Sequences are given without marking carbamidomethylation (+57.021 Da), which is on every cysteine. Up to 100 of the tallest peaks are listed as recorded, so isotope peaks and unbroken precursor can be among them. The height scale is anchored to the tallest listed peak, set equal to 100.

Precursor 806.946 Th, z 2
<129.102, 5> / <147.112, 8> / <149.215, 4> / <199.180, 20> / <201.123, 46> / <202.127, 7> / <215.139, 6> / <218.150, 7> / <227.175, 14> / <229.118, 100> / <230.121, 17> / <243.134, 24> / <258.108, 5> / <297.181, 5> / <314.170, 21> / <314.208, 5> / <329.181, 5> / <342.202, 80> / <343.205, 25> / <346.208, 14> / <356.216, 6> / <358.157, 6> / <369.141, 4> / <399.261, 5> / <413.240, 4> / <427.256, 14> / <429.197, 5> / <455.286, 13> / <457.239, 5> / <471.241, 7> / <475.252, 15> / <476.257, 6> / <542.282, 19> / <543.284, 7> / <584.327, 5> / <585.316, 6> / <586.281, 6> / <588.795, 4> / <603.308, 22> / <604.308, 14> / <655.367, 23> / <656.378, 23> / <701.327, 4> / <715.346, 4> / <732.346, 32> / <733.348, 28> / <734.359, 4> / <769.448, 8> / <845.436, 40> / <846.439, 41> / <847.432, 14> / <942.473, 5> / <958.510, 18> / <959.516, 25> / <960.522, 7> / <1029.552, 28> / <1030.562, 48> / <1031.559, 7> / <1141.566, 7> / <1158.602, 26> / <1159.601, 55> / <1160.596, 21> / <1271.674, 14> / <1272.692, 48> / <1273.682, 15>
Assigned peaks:
229.118 → b2
342.202 → b3
201.123 → a2
846.439 → y7 M+1
845.436 → y7
732.346 → y6
1029.552 → y9
733.348 → y6 M+1
1158.602 → y10
343.205 → b3 M+1
243.134 → int IE
655.367 → b6
603.308 → y5
314.170 → int IEA
199.180 → int LI-28
958.510 → y8
230.121 → b2 M+1
475.252 → y4
346.208 → y3
427.256 → int IIEA
604.308 → y5 M+1
227.175 → int LI
1271.674 → y11
455.286 → b4
147.112 → y1
218.150 → y2
202.127 → a2 M+1
1141.566 → y10-17
586.281 → y5-17
356.216 → int IIE
215.139 → int IE-28
476.257 → y4 M+1
584.327 → b5
314.208 → a3
457.239 → y4-18
258.108 → int EQ
329.181 → y3-17
129.102 → y1-18
Putative peptide: DLIIEAILEQEQAK
Confidence in the match: secure
Formula: C71H121N17O25
Share of listed intensity explained: 68%
Cleavages seen: 12 of 13
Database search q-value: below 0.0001
Order not shown by the fragments: D1-L2

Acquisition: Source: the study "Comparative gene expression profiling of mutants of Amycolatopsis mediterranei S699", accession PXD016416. The sample was prepared from Amycolatopsis mediterranei S699. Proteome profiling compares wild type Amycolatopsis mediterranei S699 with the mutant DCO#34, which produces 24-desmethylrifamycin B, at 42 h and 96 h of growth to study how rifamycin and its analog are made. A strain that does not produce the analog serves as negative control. Sample details: material: cells. Proteins were cut into peptides with trypsin. Note that the instrument was Q Exactive.